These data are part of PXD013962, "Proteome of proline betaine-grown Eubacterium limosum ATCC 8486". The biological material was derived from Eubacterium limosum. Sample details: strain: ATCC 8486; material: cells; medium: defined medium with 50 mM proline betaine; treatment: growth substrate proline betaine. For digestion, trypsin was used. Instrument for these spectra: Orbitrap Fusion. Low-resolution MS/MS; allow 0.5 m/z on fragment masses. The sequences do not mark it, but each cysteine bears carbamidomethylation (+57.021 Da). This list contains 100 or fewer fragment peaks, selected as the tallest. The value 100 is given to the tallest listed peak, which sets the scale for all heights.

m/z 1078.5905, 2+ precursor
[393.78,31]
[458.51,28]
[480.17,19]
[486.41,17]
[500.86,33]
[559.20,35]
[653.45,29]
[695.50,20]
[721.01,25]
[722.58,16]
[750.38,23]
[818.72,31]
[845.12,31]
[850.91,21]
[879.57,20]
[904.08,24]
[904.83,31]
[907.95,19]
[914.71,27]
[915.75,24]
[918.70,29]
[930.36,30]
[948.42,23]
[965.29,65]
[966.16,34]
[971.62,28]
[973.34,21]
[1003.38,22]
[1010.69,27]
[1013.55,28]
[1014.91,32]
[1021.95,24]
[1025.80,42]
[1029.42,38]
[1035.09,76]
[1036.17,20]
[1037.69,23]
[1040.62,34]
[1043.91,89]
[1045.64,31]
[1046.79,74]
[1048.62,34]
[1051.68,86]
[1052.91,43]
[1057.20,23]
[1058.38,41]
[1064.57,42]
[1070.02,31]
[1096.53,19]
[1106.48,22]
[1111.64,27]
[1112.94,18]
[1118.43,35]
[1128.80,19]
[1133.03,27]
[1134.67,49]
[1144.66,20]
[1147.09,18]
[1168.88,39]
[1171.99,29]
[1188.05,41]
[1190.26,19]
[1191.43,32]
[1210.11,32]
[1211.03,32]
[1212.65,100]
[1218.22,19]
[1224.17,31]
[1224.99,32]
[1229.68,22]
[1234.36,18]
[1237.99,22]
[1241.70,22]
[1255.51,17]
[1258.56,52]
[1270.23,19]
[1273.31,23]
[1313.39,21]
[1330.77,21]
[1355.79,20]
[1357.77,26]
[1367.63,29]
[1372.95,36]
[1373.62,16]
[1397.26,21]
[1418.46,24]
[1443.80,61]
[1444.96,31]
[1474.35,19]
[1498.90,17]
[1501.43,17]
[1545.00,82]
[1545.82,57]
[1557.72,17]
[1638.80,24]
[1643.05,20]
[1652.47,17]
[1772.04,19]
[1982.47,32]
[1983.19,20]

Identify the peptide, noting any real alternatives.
{"NITIGITACTPVDQITGLIR": "99%"}

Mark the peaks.
458.51,y4
559.20,y5 +T
1111.64,y10
1212.65,y11 +T
1372.95,y12 +C
1443.80,y13 +A
722.58,y13^2
1545.00,y14 +T
914.71,y17^2 +IGI
965.29,y18^2 +T
1021.95,y19^2 +I
1045.64,b10
1241.70,b12 +PV
1355.79,y12-NH3
695.50,b7-H2O
1070.02,precursor-H2O^2
1444.96,y13 M+1
1545.82,y14 M+1

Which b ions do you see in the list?
b10 and b12.

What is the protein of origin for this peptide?
Flavoprotein (PTZ04_13880, A0ABT5UQZ3), residues 6 to 25; the same sequence is also encoded elsewhere (other genes: 1).

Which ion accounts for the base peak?
The signal at m/z 1212.65 is annotated y11: the last 11 residues (TPVDQITGLIR), charge 1+.